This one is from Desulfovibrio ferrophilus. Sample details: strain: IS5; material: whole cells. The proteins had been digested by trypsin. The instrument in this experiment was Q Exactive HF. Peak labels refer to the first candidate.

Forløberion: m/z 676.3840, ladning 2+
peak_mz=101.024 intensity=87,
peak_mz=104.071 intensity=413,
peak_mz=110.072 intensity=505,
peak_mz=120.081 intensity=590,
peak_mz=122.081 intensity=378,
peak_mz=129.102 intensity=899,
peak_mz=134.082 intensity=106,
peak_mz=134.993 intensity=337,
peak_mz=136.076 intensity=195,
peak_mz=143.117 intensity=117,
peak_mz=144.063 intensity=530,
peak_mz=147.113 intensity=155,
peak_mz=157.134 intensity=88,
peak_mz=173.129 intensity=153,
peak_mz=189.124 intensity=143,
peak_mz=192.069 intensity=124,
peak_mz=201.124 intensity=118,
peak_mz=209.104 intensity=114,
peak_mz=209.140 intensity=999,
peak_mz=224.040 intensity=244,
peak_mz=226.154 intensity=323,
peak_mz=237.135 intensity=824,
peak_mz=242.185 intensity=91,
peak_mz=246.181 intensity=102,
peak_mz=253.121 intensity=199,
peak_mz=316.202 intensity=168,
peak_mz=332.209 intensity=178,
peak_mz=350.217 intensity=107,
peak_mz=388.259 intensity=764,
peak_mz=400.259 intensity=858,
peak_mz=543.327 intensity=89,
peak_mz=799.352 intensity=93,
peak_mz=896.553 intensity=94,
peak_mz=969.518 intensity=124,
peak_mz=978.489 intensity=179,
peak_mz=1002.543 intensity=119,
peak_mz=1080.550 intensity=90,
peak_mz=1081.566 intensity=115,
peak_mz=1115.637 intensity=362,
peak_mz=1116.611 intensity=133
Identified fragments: 147.113 -> y1 +K, 246.181 -> y2 +V, 1002.543 -> y9, 1115.637 -> y10 +I, 237.135 -> b2 +HV, 350.217 -> b3 +I, 978.489 -> b9, 129.102 -> y1-18, 332.209 -> b3-18, 209.140 -> a2, 110.072 -> imm H
Plausible peptides:
1. HVIAEADEIKVK 0.85
2. other 0.15
Modifications: none; Mass error: +2.0 ppm; Matched intensity: 39%; Backbone bonds with an ion: 5 of 11; Protein: Probable periplasmic serine endoprotease DegP-like (DFE_0725, A0A2Z6AW53); Residues: 111-122; Taxon: Desulfovibrio ferrophilus